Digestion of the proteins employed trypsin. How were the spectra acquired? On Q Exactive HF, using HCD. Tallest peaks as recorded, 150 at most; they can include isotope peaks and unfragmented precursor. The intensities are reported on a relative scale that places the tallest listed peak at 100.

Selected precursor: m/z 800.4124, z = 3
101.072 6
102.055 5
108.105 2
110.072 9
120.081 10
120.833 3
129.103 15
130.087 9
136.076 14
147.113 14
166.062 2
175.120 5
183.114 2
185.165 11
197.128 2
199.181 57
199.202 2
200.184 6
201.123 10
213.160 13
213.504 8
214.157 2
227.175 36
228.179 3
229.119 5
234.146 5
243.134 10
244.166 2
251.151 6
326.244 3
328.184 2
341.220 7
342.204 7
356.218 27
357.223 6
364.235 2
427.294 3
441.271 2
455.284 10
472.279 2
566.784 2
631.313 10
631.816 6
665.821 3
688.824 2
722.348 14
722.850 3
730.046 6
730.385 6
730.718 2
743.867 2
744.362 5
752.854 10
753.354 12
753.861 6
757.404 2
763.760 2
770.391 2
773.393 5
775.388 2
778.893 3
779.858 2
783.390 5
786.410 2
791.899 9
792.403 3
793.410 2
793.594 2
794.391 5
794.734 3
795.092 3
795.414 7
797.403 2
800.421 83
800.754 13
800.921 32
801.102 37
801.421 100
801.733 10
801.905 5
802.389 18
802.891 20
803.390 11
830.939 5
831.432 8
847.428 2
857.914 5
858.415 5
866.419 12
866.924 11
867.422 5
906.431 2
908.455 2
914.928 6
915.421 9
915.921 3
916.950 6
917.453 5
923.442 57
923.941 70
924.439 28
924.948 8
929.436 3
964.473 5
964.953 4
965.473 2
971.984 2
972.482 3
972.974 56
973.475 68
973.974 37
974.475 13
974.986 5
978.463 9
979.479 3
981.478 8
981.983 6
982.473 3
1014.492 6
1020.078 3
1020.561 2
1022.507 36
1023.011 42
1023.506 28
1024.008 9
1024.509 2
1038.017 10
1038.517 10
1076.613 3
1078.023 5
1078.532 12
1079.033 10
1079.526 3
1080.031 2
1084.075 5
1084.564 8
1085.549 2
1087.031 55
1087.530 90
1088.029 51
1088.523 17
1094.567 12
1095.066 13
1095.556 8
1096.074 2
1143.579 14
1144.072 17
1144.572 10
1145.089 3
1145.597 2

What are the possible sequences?
ILEVVNQVQDEERSLQSQER
Match confidence: 99%

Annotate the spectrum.
m/z 101.07: imm. Q
m/z 102.06: imm. E
m/z 175.12: y1
m/z 183.11: internal SL-H2O
m/z 199.18: a2
m/z 200.18: a2 M+1
m/z 201.12: internal SL
m/z 227.18: b2
m/z 228.18: b2 M+1
m/z 229.12: internal EV
m/z 243.13: internal LE
m/z 342.20: internal LEV
m/z 356.22: b3
m/z 357.22: internal RSL
m/z 427.29: a4
m/z 441.27: internal LEVV
m/z 455.28: b4
m/z 566.78: y9^2+
m/z 631.31: y10^2+
m/z 631.82: y10^2+ M+1
m/z 688.82: y11^2+
m/z 752.85: y12^2+
m/z 753.35: y12^2+ M+1
m/z 753.86: y12^2+ M+2
m/z 802.39: y13^2+
m/z 802.89: y13^2+ M+1
m/z 803.39: y13^2+ M+2
m/z 847.43: y7
m/z 857.91: y14-NH3^2+
m/z 858.42: y14-NH3^2+ M+1
m/z 866.42: y14^2+
m/z 866.92: y14^2+ M+1
m/z 867.42: y14^2+ M+2
m/z 914.93: y15-NH3^2+
m/z 923.44: y15^2+
m/z 923.94: y15^2+ M+1
m/z 924.44: y15^2+ M+2
m/z 924.95: y15^2+ M+3
m/z 972.97: y16^2+
m/z 973.48: y16^2+ M+1
m/z 973.97: y16^2+ M+2
m/z 974.48: y16^2+ M+3
m/z 1022.51: y17^2+
m/z 1023.01: y17^2+ M+1
m/z 1023.51: y17^2+ M+2
m/z 1024.01: y17^2+ M+3
m/z 1078.02: y18-H2O^2+
m/z 1078.53: y18-H2O^2+ M+1
m/z 1079.03: y18-H2O^2+ M+2
m/z 1079.53: y18-H2O^2+ M+3
m/z 1087.03: y18^2+
m/z 1087.53: y18^2+ M+1
m/z 1088.03: y18^2+ M+2
m/z 1088.52: y18^2+ M+3
m/z 1143.58: y19^2+
m/z 1144.07: y19^2+ M+1
m/z 1144.57: y19^2+ M+2

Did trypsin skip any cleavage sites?
No cut occurred after R13, so the count is 1.

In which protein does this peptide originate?
Endonuclease domain-containing 1 protein (Endod1, Q8C522), residues 282 to 301.